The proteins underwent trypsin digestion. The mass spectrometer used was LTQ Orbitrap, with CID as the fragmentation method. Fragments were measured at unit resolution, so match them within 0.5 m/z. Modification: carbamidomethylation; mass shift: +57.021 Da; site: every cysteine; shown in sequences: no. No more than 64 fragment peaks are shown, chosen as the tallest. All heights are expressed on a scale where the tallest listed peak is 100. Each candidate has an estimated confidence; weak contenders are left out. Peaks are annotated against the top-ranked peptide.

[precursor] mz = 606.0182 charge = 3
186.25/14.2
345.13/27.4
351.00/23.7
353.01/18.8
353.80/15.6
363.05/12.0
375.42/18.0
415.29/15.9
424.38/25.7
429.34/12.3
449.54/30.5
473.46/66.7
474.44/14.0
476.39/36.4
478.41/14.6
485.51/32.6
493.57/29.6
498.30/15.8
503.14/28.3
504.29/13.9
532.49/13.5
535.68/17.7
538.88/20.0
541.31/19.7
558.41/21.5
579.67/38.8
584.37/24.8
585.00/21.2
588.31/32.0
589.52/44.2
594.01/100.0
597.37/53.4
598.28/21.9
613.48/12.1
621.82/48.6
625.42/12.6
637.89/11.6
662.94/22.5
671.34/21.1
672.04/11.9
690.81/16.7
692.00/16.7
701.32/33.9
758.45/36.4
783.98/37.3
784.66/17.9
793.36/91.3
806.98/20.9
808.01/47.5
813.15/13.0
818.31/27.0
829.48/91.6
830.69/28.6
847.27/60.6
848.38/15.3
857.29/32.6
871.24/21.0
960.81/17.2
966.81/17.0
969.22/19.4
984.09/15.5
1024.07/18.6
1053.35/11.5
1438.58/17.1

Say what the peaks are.
345.13 (y3) | 473.46 (y5) | 847.27 (y9) | 424.38 (y9++) | 594.01 (y12++) | 186.25 (b2) | 485.51 (b9++) | 621.82 (b12++) | 701.32 (b14++) | 793.36 (b16++) | 671.34 (y7-H2O) | 415.29 (y9-H2O++) | 585.00 (y12-H2O++) | 806.98 (y16-H2O++) | 476.39 (b9-H2O++) | 692.00 (b14-H2O++) | 783.98 (b16-H2O++) | 474.44 (y5 13C) | 848.38 (y9 13C)

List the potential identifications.
1) GKPFSILLLGTDTGALGR (high)

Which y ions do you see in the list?
y3, y5, y9 and y12.

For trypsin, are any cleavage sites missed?
No.

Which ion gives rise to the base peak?
You are looking at y12++ at m/z 594.01, which corresponds to the last 12 residues (LLLGTDTGALGR), charge 2+.